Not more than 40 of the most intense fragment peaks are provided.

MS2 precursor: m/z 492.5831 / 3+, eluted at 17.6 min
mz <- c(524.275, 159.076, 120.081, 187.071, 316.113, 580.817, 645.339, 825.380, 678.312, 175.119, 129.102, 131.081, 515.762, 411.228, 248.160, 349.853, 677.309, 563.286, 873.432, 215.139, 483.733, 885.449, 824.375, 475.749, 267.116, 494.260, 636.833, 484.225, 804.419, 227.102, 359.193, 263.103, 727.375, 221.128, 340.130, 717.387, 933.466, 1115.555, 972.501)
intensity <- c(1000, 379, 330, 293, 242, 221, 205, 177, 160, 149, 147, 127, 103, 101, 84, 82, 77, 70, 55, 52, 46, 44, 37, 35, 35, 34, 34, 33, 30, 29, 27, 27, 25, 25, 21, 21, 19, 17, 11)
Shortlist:
1. DAEIPEGAARGPHR (confidence 0.90)
Modifications: none
Chemical formula: C61H98N22O21
Explained intensity: 61%
Bonds covered: 6 of 13
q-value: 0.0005
Organism: Homo sapiens
Observed mass: 1474.727 Da
Stretches of unproven order: D1-A2, G7-H13
Annotated peaks:
a2	159.076
y1	175.119
b2	187.071
internal PE	227.102
b3	316.113
y8^2	411.228
y9^2	475.749
y10-NH3^2	515.762
y10^2	524.275
y11^2	580.817
y12^2	645.339
y8-NH3	804.419
y9-NH3	933.466

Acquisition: This sample is of Homo sapiens origin. Proteins were proteolysed with trypsin. The experiment used HCD for fragmentation.